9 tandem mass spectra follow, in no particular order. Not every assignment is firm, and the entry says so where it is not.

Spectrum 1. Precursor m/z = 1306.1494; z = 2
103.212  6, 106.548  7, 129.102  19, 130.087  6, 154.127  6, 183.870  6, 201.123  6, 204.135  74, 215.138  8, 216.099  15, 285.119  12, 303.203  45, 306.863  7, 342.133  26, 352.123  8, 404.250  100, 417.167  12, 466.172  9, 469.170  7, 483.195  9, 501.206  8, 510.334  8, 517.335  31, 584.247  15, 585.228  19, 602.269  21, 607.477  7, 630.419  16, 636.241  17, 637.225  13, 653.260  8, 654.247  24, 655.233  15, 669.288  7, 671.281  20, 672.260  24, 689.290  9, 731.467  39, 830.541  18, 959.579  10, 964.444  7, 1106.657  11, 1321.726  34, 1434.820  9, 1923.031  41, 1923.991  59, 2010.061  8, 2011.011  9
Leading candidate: ANGGSNTSPEDFLSQFEVTLLTVGK (prob. 0.99)
Precursor mass error: +1.1 ppm; Cleavages seen: 14 of 24; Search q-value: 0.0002; Residues whose order the peaks leave open: A1-N6, P9-F12, S14-Q15, G24-K25
Fragment matches:
103.212  6 unknown, 106.548  7 unknown, 129.102  19 y1-H2O, 130.087  6 y1-NH3, 154.127  6 unknown, 183.870  6 unknown, 201.123  6 internal-LS, 204.135  74 y2, 215.138  8 internal-TL, 216.099  15 internal-NT, 285.119  12 unknown, 303.203  45 y3, 306.863  7 unknown, 342.133  26 unknown, 352.123  8 unknown, 404.250  100 y4, 417.167  12 unknown, 466.172  9 unknown, 469.170  7 unknown, 483.195  9 b6-H2O, 501.206  8 b6, 510.334  8 unknown, 517.335  31 y5, 584.247  15 b7-H2O, 585.228  19 b7-NH3, 602.269  21 unknown, 607.477  7 unknown, 630.419  16 y6, 636.241  17 unknown, 637.225  13 unknown, 653.260  8 unknown, 654.247  24 unknown, 655.233  15 unknown, 669.288  7 unknown, 671.281  20 b8-H2O, 672.260  24 b8-NH3, 689.290  9 b8, 731.467  39 y7, 830.541  18 y8, 959.579  10 y9, 964.444  7 unknown, 1106.657  11 y10, 1321.726  34 y12, 1434.820  9 y13, 1923.031  41 y17, 1923.991  59 unknown, 2010.061  8 y18, 2011.011  9 unknown

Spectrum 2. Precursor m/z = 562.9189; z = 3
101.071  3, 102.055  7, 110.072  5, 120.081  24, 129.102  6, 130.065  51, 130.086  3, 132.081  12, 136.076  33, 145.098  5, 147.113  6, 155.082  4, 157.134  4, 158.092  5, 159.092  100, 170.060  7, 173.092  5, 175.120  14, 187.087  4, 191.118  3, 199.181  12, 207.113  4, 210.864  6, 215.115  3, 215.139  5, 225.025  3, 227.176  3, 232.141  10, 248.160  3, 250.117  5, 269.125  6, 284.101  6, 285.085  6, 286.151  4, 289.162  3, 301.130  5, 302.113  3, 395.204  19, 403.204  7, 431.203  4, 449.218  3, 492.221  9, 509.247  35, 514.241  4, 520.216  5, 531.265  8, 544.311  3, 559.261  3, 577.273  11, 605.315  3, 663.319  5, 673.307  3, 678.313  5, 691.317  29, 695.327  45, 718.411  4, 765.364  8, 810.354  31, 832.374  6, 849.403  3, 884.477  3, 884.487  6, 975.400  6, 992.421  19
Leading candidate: ERYQNWDWNYGR (prob. 0.99)
Precursor mass error: +0.8 ppm; Cleavages seen: 10 of 11; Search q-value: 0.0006; Residues whose order the peaks leave open: E1-R2
Fragment matches:
101.071  3 immonium Q, 102.055  7 a1, 110.072  5 unknown, 120.081  24 unknown, 129.102  6 unknown, 130.065  51 unknown, 130.086  3 unknown, 132.081  12 unknown, 136.076  33 immonium Y, 145.098  5 unknown, 147.113  6 unknown, 155.082  4 unknown, 157.134  4 unknown, 158.092  5 y1-NH3, 159.092  100 immonium W, 170.060  7 unknown, 173.092  5 unknown, 175.120  14 y1, 187.087  4 unknown, 191.118  3 unknown, 199.181  12 unknown, 207.113  4 unknown, 210.864  6 unknown, 215.115  3 y2-NH3, 215.139  5 unknown, 225.025  3 unknown, 227.176  3 unknown, 232.141  10 y2, 248.160  3 unknown, 250.117  5 unknown, 269.125  6 b2-NH3, 284.101  6 unknown, 285.085  6 unknown, 286.151  4 b2, 289.162  3 unknown, 301.130  5 internal-NW, 302.113  3 internal-WD, 395.204  19 y3, 403.204  7 unknown, 431.203  4 b3-H2O, 449.218  3 b3, 492.221  9 y4-NH3, 509.247  35 y4, 514.241  4 unknown, 520.216  5 unknown, 531.265  8 unknown, 544.311  3 unknown, 559.261  3 b4-H2O, 577.273  11 b4, 605.315  3 unknown, 663.319  5 a5, 673.307  3 b5-H2O, 678.313  5 unknown, 691.317  29 b5, 695.327  45 y5, 718.411  4 unknown, 765.364  8 unknown, 810.354  31 y6, 832.374  6 unknown, 849.403  3 unknown, 884.477  3 unknown, 884.487  6 unknown, 975.400  6 b7-NH3, 992.421  19 b7

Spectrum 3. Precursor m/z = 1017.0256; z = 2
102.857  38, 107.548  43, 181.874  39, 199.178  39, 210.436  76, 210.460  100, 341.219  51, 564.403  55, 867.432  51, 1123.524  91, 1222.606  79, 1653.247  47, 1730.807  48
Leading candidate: LINAAQEAVQQYGAGTGSVR (prob. 0.60)
Fragment matches:
102.857  38 unknown, 107.548  43 unknown, 181.874  39 unknown, 199.178  39 a2, 210.436  76 unknown, 210.460  100 unknown, 341.219  51 b3, 564.403  55 unknown, 867.432  51 y9, 1123.524  91 unknown, 1222.606  79 y12, 1653.247  47 unknown, 1730.807  48 unknown

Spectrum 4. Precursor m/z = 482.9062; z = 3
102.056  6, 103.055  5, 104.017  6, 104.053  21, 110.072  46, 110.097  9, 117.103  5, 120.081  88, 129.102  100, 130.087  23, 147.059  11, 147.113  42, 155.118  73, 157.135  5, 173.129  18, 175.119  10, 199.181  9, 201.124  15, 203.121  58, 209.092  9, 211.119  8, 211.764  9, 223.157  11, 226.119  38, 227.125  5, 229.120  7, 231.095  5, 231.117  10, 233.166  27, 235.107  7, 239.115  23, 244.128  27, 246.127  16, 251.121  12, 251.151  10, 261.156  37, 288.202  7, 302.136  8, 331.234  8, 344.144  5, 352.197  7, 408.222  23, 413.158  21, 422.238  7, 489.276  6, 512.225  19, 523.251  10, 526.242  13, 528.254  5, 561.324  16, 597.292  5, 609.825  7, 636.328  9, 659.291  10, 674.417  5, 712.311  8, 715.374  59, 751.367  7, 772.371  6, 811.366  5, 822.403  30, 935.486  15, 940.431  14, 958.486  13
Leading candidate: VC[+71.0371]THIADLDFNK (prob. 0.90)
Fragment matches:
102.056  6 unknown, 103.055  5 unknown, 104.017  6 unknown, 104.053  21 unknown, 110.072  46 immonium H, 110.097  9 unknown, 117.103  5 unknown, 120.081  88 immonium F, 129.102  100 y1-H2O, 130.087  23 y1-NH3, 147.059  11 unknown, 147.113  42 y1, 155.118  73 unknown, 157.135  5 unknown, 173.129  18 unknown, 175.119  10 unknown, 199.181  9 unknown, 201.124  15 unknown, 203.121  58 unknown, 209.092  9 unknown, 211.119  8 unknown, 211.764  9 unknown, 223.157  11 unknown, 226.119  38 unknown, 227.125  5 unknown, 229.120  7 unknown, 231.095  5 unknown, 231.117  10 unknown, 233.166  27 unknown, 235.107  7 unknown, 239.115  23 unknown, 244.128  27 y2-NH3, 246.127  16 a2, 251.121  12 unknown, 251.151  10 unknown, 261.156  37 y2, 288.202  7 unknown, 302.136  8 unknown, 331.234  8 unknown, 344.144  5 internal-DLD, 352.197  7 internal-THI, 408.222  23 y3, 413.158  21 internal-C[+71.0371]TH, 422.238  7 unknown, 489.276  6 unknown, 512.225  19 b4, 523.251  10 y4, 526.242  13 internal-C[+71.0371]THI, 528.254  5 y9-NH3^2, 561.324  16 unknown, 597.292  5 unknown, 609.825  7 unknown, 636.328  9 y5, 659.291  10 unknown, 674.417  5 unknown, 712.311  8 unknown, 715.374  59 unknown, 751.367  7 y6, 772.371  6 unknown, 811.366  5 b7, 822.403  30 y7, 935.486  15 y8, 940.431  14 unknown, 958.486  13 unknown

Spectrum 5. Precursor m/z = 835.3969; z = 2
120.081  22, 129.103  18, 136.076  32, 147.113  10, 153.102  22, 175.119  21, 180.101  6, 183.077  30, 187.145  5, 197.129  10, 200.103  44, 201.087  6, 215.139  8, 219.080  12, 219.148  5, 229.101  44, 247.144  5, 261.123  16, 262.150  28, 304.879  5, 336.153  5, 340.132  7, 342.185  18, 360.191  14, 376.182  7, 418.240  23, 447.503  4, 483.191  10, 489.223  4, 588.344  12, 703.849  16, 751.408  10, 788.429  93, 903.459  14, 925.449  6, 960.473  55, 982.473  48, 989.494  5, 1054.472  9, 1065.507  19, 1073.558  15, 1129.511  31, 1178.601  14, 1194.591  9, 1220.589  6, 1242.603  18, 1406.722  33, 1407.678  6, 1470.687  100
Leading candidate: AQPMLM[+15.9949]GC[+71.0371]YGIGVSR (prob. 0.90)
Fragment matches:
120.081  22 unknown, 129.103  18 unknown, 136.076  32 immonium Y, 147.113  10 unknown, 153.102  22 unknown, 175.119  21 y1, 180.101  6 unknown, 183.077  30 b2-NH3, 187.145  5 unknown, 197.129  10 unknown, 200.103  44 b2, 201.087  6 unknown, 215.139  8 unknown, 219.080  12 unknown, 219.148  5 unknown, 229.101  44 internal-PM, 247.144  5 unknown, 261.123  16 unknown, 262.150  28 y2, 304.879  5 unknown, 336.153  5 unknown, 340.132  7 unknown, 342.185  18 internal-PML, 360.191  14 unknown, 376.182  7 unknown, 418.240  23 y4, 447.503  4 unknown, 483.191  10 unknown, 489.223  4 unknown, 588.344  12 y6, 703.849  16 unknown, 751.408  10 y7, 788.429  93 unknown, 903.459  14 unknown, 925.449  6 y8, 960.473  55 unknown, 982.473  48 y9, 989.494  5 unknown, 1054.472  9 unknown, 1065.507  19 y10-CH4SO, 1073.558  15 unknown, 1129.511  31 y10, 1178.601  14 y11-CH4SO, 1194.591  9 unknown, 1220.589  6 unknown, 1242.603  18 y11, 1406.722  33 unknown, 1407.678  6 unknown, 1470.687  100 y13

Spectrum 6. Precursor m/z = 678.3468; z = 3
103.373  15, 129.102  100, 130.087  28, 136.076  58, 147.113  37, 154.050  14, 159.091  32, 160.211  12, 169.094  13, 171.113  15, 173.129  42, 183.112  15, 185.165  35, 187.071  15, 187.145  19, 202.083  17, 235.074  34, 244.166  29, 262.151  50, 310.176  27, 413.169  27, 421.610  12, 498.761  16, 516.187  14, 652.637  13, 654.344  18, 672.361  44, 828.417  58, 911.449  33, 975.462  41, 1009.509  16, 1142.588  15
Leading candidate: LKDDTVVSTVM[Oxidation]SNLGFYK (prob. 0.90)
Precursor mass error: -0.1 ppm; Cleavages seen: 5 of 17; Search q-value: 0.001; Residues whose order the peaks leave open: L1-V6, V7-V10, S12-F16
Fragment matches:
103.373  15 unknown, 129.102  100 y1-H2O, 130.087  28 y1-NH3, 136.076  58 immonium Y, 147.113  37 y1, 154.050  14 unknown, 159.091  32 unknown, 160.211  12 unknown, 169.094  13 unknown, 171.113  15 unknown, 173.129  42 unknown, 183.112  15 unknown, 185.165  35 unknown, 187.071  15 unknown, 187.145  19 unknown, 202.083  17 unknown, 235.074  34 unknown, 244.166  29 unknown, 262.151  50 unknown, 310.176  27 y2, 413.169  27 unknown, 421.610  12 unknown, 498.761  16 unknown, 516.187  14 unknown, 652.637  13 unknown, 654.344  18 b6-H2O, 672.361  44 b6, 828.417  58 y7, 911.449  33 unknown, 975.462  41 y8, 1009.509  16 unknown, 1142.588  15 unknown

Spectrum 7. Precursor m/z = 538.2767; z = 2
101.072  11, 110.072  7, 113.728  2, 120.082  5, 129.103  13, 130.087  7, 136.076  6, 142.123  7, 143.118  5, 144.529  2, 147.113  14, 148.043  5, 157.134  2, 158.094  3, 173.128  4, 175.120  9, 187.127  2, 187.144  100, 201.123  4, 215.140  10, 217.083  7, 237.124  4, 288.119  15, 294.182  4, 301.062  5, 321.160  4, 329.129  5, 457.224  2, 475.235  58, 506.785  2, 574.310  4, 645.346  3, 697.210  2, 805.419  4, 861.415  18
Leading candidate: TISEAVPGC[+71.0371]K (prob. 0.90)
Fragment matches:
101.072  11 unknown, 110.072  7 unknown, 113.728  2 unknown, 120.082  5 unknown, 129.103  13 y1-H2O, 130.087  7 y1-NH3, 136.076  6 unknown, 142.123  7 unknown, 143.118  5 unknown, 144.529  2 unknown, 147.113  14 y1, 148.043  5 unknown, 157.134  2 unknown, 158.094  3 unknown, 173.128  4 internal-IS-CO, 175.120  9 unknown, 187.127  2 unknown, 187.144  100 a2, 201.123  4 internal-IS, 215.140  10 b2, 217.083  7 internal-SE, 237.124  4 unknown, 288.119  15 internal-SEA, 294.182  4 unknown, 301.062  5 unknown, 321.160  4 y2, 329.129  5 internal-PGC[+71.0371], 457.224  2 y4-H2O, 475.235  58 y4, 506.785  2 unknown, 574.310  4 unknown, 645.346  3 y6, 697.210  2 unknown, 805.419  4 unknown, 861.415  18 y8

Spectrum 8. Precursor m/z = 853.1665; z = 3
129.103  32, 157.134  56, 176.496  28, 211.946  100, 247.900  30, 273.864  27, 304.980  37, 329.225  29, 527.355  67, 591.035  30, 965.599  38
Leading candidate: AILTKPDLLILDEPVNGLDPLGIK (prob. 0.60)
Fragment matches:
129.103  32 y1-H2O, 157.134  56 a2, 176.496  28 unknown, 211.946  100 unknown, 247.900  30 unknown, 273.864  27 unknown, 304.980  37 unknown, 329.225  29 unknown, 527.355  67 b5, 591.035  30 unknown, 965.599  38 b9

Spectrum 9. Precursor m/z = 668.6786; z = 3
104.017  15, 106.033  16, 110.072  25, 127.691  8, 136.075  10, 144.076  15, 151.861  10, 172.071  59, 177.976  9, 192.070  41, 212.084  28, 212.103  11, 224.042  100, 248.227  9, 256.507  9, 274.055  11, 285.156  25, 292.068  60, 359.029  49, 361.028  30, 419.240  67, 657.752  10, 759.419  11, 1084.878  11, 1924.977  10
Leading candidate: NGISPNVSFSELPKDPFR (prob. 0.60)
Fragment matches:
104.017  15 unknown, 106.033  16 unknown, 110.072  25 unknown, 127.691  8 unknown, 136.075  10 unknown, 144.076  15 a2, 151.861  10 unknown, 172.071  59 b2, 177.976  9 unknown, 192.070  41 unknown, 212.084  28 unknown, 212.103  11 unknown, 224.042  100 unknown, 248.227  9 unknown, 256.507  9 unknown, 274.055  11 unknown, 285.156  25 b3, 292.068  60 unknown, 359.029  49 unknown, 361.028  30 unknown, 419.240  67 y3, 657.752  10 unknown, 759.419  11 y6, 1084.878  11 unknown, 1924.977  10 unknown

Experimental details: The sample was sourced from Bacillus subtilis subsp. subtilis str. 168. The peptides come from proteins digested with trypsin. Data were collected on Q Exactive.